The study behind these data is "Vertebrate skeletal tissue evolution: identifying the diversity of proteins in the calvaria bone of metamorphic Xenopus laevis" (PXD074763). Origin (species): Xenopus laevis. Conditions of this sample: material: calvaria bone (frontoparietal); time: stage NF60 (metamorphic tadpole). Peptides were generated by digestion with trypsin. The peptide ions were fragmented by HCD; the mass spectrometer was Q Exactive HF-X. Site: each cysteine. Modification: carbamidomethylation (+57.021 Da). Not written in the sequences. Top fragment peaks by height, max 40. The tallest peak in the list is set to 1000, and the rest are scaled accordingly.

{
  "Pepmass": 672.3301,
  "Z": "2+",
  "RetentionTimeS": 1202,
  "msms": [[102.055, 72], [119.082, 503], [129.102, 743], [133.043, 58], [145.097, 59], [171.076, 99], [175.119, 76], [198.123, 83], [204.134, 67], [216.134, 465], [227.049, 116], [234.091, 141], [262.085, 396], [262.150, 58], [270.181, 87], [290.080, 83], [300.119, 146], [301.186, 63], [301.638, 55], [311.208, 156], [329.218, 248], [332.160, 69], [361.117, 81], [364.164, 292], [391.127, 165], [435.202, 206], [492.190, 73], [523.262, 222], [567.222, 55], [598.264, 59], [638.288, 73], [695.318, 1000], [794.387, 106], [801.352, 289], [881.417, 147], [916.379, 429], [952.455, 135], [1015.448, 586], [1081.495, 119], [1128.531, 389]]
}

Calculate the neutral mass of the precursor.
It comes to 1342.646 Da, via (m/z − 1.00728) × 2.

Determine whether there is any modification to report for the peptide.
No modifications to list.

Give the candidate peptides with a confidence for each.
1) SKIVDYDYNAR, high

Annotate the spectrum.
175.119 = y(1) | 198.123 = b(2)-H2O | 216.134 = b(2) | 311.208 = b(3)-H2O | 329.218 = b(3) | 523.262 = y(4) | 638.288 = y(5) | 801.352 = y(6) | 916.379 = y(7) | 1015.448 = y(8) | 1128.531 = y(9)
Further peaks fit a co-eluting peptide: TCEASVPYACGK (2+), giving 204.134 = y(2) | 262.085 = b(2) | 364.164 = y(3) | 391.127 = b(3) | 435.202 = y(4) | 598.264 = y(5) | 695.318 = y(6) | 794.387 = y(7) | 881.417 = y(8) | 952.455 = y(9) | 1081.495 = y(10)